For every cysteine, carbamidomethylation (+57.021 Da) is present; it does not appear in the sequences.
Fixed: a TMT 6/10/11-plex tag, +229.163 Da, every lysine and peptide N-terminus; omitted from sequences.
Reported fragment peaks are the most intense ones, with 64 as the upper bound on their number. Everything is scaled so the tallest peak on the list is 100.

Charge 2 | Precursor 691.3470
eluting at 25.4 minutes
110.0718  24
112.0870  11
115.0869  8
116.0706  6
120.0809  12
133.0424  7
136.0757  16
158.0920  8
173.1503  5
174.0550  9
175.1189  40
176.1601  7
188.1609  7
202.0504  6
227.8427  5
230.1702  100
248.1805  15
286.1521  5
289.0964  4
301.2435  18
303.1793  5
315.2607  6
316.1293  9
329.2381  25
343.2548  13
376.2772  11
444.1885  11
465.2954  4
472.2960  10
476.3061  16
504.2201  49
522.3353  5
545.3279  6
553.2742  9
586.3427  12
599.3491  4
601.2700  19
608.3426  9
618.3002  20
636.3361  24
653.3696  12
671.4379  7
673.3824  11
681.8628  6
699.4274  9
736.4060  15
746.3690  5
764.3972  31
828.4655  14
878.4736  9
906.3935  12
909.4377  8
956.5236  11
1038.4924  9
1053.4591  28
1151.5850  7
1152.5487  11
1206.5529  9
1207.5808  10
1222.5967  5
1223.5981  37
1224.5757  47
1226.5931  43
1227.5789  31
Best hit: VFCQPW(+31.99)QR [0.90]
PTMs: dioxidation on W6
Elemental formula: C59[13C]4H93N16[15N]O16S
Monoisotopic mass: 1380.6811 Da
Mass error: -1.2 ppm
Bond coverage: 6 of 7
Source protein: Complement factor I (CFI, P05156)
Location: 46-53
Residues the ladder does not order: P5-W6
Peaks accounted for: immonium R-NH3 112.0870; immonium F 120.0809; immonium C(cam) 133.0424; y(1)-NH3+ 158.0920; y(1)+ 175.1189; intact tag 230.1702; y(2)-NH3+ 286.1521; a(1)+ 301.2435; y(2)+ 303.1793; b(1)+ 329.2381; internal QPW(+31.99) 444.1885; b(2)+ 476.3061; y(3)-NH3+ 504.2201; y(4)-NH3+ 601.2700; a(3)+ 608.3426; y(4)+ 618.3002; b(3)+ 636.3361; a(4)+ 736.4060; y(5)+ 746.3690; b(4)+ 764.3972; y(6)+ 906.3935; y(7)+ 1053.4591; b(7)+ 1207.5808

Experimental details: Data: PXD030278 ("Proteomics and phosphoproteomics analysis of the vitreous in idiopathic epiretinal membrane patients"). Species of origin: Homo sapiens. The sample: material: vitreous humor. The proteins had been digested by trypsin. Fragmentation was carried out by HCD, with Orbitrap Exploris 480 as the instrument.